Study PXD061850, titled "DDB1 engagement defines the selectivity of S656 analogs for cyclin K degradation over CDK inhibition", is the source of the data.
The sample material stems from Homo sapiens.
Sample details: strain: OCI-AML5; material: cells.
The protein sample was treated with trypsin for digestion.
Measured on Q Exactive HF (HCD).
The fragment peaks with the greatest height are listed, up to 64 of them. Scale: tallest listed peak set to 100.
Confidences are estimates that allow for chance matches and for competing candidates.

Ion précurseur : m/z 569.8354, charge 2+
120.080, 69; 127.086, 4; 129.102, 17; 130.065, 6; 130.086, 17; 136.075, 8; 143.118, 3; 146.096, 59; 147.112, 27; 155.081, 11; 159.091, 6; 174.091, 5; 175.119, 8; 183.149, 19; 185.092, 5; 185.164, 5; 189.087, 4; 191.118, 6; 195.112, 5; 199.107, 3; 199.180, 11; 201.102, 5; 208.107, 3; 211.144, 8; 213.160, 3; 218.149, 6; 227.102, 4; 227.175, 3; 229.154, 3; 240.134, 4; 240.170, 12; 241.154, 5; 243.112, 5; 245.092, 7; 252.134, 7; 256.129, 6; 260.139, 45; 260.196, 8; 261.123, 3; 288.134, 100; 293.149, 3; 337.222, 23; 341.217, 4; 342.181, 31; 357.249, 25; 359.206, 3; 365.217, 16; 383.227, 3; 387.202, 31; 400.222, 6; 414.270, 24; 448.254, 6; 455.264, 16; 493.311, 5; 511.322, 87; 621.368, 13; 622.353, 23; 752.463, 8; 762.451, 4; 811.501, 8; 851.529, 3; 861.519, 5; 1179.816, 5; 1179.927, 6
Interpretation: [+26.0157]-FNVIQPGPIK (90%)
Modifications: an acetaldehyde adduct on the N-terminus
Calculated mass: 1137.6546 Da
Precursor error: +1.4 ppm
Explained intensity: 70%
Bonds covered: 8 of 9
Source protein: 2,4-dienoyl-CoA reductase [(3E)-enoyl-CoA-producing], mitochondrial (DECR1, Q16698)
Residues: 235-244
Stretches of unproven order: I4-Q5
Ion assignments:
m/z 147.112: y1
m/z 260.196: y2
m/z 357.249: y3
m/z 414.270: y4
m/z 511.322: y5
m/z 752.463: y7
m/z 851.529: y8
m/z 174.091: b1
m/z 288.134: b2
m/z 387.202: b3
m/z 129.102: y1-18
m/z 130.086: y1-17
m/z 622.353: y6-17
m/z 146.096: a1
m/z 260.139: a2
m/z 359.206: a3
m/z 127.086: internal PG-28
m/z 155.081: internal PG
m/z 183.149: internal PI-28
m/z 185.164: internal VI-28
m/z 211.144: internal PI
m/z 213.160: internal VI
m/z 252.134: internal PGP
m/z 341.217: internal VIQ
m/z 365.217: internal PGPI
m/z 120.080: imm. F